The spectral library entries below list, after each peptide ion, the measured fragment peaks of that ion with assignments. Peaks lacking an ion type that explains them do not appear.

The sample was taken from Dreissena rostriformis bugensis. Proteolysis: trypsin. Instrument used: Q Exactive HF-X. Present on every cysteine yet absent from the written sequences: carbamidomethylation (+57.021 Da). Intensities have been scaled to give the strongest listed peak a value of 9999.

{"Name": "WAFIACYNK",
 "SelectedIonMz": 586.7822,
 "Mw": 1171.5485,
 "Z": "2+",
 "peaks": {"120.081": [6572, "immonium F"], "129.102": [5136, "y1-H2O"], "130.086": [1886, "y1-NH3"], "133.043": [681, "immonium C(cam)"], "136.076": [3227, "immonium Y"], "147.113": [3105, "y1"], "159.091": [9999, "immonium W"], "230.129": [4892, "a2"], "244.132": [693, "y2-NH3"], "258.124": [5219, "b2"], "261.157": [2881, "y2"], "332.198": [850, "int AFI"], "345.158": [934, "int IAC"], "395.138": [589, "int ACY"], "405.193": [1621, "b3"], "407.189": [726, "y3-NH3"], "424.216": [2339, "y3"], "584.251": [2423, "y4"], "655.285": [5092, "y5"], "768.364": [3008, "y6"], "915.440": [3764, "y7"], "986.482": [2632, "y8"]}}
Probability correct: 0.99